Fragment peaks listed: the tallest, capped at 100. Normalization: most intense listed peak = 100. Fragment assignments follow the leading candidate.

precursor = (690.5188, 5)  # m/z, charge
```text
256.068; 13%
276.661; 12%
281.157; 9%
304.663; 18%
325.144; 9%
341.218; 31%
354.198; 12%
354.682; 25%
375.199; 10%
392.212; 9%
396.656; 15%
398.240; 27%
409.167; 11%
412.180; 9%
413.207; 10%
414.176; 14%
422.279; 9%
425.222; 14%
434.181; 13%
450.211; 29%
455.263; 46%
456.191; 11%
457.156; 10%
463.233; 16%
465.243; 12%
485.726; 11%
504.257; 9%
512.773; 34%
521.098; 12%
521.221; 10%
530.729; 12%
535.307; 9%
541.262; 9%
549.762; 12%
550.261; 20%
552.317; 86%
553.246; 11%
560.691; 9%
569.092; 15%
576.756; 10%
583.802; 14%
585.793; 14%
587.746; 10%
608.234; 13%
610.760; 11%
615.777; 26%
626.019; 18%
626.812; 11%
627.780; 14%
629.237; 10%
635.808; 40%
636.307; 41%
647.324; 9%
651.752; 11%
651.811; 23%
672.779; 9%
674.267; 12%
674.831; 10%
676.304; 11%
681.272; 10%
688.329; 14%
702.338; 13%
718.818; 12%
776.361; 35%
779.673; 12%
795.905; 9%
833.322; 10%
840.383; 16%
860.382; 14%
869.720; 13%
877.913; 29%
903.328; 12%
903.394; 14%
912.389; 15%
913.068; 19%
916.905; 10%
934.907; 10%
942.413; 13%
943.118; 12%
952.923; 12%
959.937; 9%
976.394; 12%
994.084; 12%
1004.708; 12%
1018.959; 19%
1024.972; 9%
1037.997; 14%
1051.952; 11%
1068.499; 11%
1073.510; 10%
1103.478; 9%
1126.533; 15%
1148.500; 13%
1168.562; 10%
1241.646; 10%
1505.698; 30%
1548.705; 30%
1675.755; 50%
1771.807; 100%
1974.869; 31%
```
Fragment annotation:
341.218 → y3 +PPK
398.240 → y4 +G
455.263 → y5 +G
552.317 → y6 +P
276.661 → y6 2+
1771.807 → y16
463.233 → b8 2+
512.773 → b9 2+ +V
635.808 → b11 2+ +MD
1548.705 → b13 +MF
942.413 → y17-NH3 2+
504.257 → b9-NH3 2+
636.307 → b11 2+ iso1
Matches:
1. TAQAYRPHVMDMFEPQDHPHDTEYPGGPPK (highly likely)
PTMs: none | Matched intensity: 29% | Bonds covered: 9 of 29 | From protein: M14 peptidase-family protein (CCNA_01036, A0A0H3C6B8) | Position in protein: 527-556 | Species: Caulobacter vibrioides | Neutral mass: 3447.558 Da

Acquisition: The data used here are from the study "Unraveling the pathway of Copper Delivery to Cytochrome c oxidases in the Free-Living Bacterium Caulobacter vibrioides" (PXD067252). Sample from Caulobacter vibrioides NA1000. Conditions of this sample: strain: NA1000; material: whole cells. The protein sample was treated with trypsin for digestion. Instrument: timsTOF Pro.